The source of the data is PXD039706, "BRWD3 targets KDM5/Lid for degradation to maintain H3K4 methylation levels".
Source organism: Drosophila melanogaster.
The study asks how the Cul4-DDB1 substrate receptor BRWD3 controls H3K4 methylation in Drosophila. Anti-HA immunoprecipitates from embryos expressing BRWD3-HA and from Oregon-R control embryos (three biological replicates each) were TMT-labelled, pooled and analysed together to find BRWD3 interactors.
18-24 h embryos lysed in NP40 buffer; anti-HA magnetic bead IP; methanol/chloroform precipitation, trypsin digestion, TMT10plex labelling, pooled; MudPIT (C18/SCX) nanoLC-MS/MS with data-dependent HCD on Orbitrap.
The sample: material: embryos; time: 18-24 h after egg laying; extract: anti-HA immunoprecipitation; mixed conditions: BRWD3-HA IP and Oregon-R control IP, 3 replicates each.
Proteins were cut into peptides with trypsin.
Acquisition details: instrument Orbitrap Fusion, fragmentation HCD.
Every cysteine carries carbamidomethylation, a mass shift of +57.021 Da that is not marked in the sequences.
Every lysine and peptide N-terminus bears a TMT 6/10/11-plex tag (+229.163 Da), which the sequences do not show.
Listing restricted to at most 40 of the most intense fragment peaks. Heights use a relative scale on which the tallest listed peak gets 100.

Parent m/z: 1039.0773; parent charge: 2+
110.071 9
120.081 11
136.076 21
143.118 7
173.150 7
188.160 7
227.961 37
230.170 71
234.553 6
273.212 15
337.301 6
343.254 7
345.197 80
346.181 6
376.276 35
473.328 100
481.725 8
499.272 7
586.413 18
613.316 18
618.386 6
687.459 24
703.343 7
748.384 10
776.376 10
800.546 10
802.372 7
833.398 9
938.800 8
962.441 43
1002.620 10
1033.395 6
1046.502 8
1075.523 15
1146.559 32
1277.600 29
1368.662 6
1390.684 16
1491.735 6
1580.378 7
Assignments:
376.276 → y(1)
473.328 → y(2)
586.413 → y(3)
687.459 → y(4)
800.546 → y(5)
1002.620 → y(7)
345.197 → b(1)
499.272 → b(3)
613.316 → b(4)
776.376 → b(5)
833.398 → b(6)
962.441 → b(7)
1075.523 → b(8)
1146.559 → b(9)
1277.600 → b(10)
1390.684 → b(11)
1491.735 → b(12)
748.384 → a(5)
346.181 → int MIT
136.076 → immonium Y
230.170 → whole tag
Sequence: DPGNYGELAMITLPK
Reliability: near certain
Close rivals: none close
Mods: only the fixed ones
Precursor mass error: +3.3 ppm
Matched intensity: 76%
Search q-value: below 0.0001
Species: Drosophila melanogaster
Order not fixed by the main ion series: P2-G3